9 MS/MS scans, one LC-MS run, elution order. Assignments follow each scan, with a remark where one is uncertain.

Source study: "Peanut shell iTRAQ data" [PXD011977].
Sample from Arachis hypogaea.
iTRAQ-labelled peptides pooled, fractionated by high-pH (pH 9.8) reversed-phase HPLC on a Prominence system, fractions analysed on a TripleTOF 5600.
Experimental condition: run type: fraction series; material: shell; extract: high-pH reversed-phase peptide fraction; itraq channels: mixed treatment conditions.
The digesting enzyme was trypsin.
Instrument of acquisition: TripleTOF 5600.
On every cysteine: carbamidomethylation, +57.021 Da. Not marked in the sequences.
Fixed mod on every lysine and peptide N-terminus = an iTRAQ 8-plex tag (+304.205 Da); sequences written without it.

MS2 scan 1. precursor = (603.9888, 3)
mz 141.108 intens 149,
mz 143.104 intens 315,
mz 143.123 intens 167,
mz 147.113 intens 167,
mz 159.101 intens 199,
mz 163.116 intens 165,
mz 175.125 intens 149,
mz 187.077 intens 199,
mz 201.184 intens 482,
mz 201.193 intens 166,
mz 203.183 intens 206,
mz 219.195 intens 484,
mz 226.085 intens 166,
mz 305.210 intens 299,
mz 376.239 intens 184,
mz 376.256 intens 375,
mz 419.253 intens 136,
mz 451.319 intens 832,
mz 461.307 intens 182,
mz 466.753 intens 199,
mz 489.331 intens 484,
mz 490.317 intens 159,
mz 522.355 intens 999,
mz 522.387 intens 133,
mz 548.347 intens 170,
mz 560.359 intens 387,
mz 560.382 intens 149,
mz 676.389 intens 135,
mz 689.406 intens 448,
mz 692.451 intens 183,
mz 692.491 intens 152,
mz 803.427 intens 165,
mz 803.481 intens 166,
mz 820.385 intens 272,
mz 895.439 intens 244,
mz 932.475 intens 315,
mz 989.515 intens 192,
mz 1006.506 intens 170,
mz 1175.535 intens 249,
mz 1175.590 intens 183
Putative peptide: GVSQQSVSTWSSPR
Conf.: 45%
Alternative assignments: -
Fragment ions: 305.210 (intact tag), 461.307 (b(2)), 676.389 (b(4)), 820.385 (y(7)), 1006.506 (y(9))

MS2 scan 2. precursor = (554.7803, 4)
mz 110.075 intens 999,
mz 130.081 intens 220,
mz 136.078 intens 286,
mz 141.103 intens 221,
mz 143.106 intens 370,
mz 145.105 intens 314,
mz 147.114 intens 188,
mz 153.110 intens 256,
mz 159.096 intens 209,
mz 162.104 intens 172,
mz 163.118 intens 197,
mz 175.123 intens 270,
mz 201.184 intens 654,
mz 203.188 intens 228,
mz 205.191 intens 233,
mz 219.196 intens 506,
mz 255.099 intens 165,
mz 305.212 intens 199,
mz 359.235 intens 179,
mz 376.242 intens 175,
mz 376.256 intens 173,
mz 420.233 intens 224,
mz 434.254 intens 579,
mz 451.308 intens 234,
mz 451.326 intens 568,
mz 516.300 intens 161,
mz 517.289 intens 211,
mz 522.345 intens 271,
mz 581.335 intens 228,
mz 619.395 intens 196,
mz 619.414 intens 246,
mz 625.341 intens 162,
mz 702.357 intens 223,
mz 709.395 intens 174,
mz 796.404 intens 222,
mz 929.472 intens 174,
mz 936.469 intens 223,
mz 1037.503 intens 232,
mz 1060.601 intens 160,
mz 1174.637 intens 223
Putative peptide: unidentified

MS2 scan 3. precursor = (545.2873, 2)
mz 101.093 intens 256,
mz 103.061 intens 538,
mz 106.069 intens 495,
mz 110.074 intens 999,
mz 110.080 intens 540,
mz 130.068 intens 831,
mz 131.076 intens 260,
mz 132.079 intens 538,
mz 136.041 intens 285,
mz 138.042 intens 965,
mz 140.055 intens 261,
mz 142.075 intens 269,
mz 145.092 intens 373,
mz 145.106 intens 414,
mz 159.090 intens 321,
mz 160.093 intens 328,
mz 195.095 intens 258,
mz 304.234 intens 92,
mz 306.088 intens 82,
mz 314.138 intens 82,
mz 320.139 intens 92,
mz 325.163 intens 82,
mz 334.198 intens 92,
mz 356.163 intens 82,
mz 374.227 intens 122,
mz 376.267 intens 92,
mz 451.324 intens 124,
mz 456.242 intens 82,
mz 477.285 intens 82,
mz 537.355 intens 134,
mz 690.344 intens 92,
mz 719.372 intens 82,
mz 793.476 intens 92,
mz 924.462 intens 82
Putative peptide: unknown

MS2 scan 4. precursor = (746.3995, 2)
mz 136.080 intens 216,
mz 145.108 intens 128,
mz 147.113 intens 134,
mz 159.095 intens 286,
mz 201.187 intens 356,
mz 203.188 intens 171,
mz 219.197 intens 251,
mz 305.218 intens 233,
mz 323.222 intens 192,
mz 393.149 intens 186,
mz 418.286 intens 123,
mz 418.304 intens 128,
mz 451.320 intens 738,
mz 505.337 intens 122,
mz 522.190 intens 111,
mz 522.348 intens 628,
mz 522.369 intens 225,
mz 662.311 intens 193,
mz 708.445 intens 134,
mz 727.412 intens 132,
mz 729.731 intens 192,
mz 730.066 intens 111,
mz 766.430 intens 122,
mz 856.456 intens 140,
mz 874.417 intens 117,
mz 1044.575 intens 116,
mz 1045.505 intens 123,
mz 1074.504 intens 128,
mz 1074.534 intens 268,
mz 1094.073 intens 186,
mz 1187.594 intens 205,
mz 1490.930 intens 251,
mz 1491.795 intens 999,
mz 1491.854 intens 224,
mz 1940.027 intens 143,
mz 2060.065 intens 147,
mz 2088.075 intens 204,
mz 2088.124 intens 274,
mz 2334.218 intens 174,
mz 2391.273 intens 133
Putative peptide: ISIPDIMENR
Conf.: 40%
Alternative assignments: LGSFFTSCLR (5%)
Fragment ions for the leading candidate: 418.304 (b(1)), 505.337 (b(2)), 874.417 (y(7)), 1074.534 (y(9))

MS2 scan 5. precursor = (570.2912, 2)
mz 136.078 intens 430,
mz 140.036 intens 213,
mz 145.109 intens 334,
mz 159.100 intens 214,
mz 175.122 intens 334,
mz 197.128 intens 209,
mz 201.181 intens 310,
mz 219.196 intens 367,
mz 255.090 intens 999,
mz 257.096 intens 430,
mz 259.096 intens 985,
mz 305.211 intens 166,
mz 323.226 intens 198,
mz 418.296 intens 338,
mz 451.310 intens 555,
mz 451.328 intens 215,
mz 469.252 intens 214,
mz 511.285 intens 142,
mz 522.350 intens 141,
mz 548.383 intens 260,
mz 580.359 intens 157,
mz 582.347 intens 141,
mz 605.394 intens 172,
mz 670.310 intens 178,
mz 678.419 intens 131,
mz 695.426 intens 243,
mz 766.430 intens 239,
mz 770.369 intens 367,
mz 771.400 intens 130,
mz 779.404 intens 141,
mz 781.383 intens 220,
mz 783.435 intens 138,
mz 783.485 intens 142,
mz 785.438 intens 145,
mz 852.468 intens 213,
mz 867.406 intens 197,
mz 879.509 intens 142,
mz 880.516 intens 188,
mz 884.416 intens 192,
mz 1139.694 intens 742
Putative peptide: no confident match

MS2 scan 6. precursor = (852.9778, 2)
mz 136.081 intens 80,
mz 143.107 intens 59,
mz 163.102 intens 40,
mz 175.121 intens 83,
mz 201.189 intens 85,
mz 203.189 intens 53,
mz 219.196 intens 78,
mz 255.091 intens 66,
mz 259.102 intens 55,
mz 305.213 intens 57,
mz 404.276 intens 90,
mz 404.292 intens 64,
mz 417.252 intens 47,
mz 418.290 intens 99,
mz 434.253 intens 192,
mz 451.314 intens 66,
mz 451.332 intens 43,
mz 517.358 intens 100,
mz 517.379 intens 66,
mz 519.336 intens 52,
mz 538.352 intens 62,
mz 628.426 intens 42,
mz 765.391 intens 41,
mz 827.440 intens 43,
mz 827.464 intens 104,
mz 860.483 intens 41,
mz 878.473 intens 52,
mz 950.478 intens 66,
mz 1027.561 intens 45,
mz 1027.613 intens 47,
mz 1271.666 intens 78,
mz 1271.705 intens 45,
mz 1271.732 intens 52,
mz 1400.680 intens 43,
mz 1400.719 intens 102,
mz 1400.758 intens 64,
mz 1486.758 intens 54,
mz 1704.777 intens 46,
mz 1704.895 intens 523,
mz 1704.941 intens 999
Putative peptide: ELMSLPLAELER
Conf.: 80%
Alternative assignments: -
Fragment ions: 175.121 (y(1)), 305.213 (intact tag), 417.252 (y(3)), 434.253 (b(1)), 519.336 (a(2)), 827.464 (y(7)), 860.483 (b(5)-H2O), 1027.561 (y(9)), 1271.705 (y(11))

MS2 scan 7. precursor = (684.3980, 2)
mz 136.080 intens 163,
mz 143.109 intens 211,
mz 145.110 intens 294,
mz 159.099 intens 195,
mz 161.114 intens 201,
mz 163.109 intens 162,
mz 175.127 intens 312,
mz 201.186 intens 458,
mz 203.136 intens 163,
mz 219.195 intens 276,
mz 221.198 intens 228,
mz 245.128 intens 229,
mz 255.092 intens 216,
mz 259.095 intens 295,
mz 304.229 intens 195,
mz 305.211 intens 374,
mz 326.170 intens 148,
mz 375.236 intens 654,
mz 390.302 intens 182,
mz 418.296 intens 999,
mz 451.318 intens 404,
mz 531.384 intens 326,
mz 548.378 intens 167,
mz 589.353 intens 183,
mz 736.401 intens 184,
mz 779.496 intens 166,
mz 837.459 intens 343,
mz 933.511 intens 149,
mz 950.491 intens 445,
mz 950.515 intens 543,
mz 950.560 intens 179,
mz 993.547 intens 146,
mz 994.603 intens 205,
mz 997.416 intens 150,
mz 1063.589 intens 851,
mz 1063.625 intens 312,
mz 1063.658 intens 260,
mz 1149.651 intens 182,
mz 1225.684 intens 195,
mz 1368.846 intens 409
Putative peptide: LLTFVDLSR
Conf.: 70%
Alternative assignments: -
Fragment ions: 245.128 (y(2)-NH3), 305.211 (intact tag), 375.236 (y(3)), 390.302 (a(1)), 418.296 (b(1)), 531.384 (b(2)), 736.401 (y(6)), 779.496 (b(4)), 837.459 (y(7)), 933.511 (y(8)-NH3), 950.515 (y(8))

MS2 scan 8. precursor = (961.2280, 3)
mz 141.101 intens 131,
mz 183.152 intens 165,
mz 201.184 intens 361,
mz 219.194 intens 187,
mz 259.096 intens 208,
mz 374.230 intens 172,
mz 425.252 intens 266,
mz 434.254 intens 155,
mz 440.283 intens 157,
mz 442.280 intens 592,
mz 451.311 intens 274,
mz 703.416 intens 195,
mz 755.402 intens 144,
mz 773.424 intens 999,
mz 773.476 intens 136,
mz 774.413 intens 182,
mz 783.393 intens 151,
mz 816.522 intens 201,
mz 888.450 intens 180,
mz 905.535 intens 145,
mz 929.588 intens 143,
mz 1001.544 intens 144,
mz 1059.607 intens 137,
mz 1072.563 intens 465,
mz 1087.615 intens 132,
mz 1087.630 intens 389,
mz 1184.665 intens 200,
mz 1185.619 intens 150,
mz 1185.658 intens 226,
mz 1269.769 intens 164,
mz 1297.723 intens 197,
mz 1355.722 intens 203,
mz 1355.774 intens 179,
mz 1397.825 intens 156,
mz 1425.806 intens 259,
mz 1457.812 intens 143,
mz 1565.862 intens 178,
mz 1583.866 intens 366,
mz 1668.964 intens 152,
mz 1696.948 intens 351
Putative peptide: LLVYNFMLGGSLFHLLHGNK
Conf.: 25%
Alternative assignments: DYERIHKPQTGIISPSK (10%)
Fragment ions for the leading candidate: 451.311 (y(1)), 755.402 (y(11)-NH3 2+), 1185.658 (b(7)), 1355.774 (b(9)), 1565.862 (y(12)-H2O), 1583.866 (y(12)), 1696.948 (y(13))

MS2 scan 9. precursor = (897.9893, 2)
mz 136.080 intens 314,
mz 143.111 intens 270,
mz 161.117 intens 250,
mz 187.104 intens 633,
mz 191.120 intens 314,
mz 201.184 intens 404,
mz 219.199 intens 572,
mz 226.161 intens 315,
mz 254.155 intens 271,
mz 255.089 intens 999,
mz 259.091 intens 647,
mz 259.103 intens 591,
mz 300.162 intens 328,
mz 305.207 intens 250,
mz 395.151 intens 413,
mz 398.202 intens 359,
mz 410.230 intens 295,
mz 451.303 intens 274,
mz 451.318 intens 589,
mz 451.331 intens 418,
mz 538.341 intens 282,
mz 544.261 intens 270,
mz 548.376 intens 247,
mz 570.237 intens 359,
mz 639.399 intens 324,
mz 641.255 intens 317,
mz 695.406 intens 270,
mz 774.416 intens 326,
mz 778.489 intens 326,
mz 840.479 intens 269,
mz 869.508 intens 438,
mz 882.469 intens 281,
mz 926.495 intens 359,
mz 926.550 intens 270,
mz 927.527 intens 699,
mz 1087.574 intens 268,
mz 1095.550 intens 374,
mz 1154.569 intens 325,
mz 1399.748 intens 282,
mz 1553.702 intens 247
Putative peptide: not identified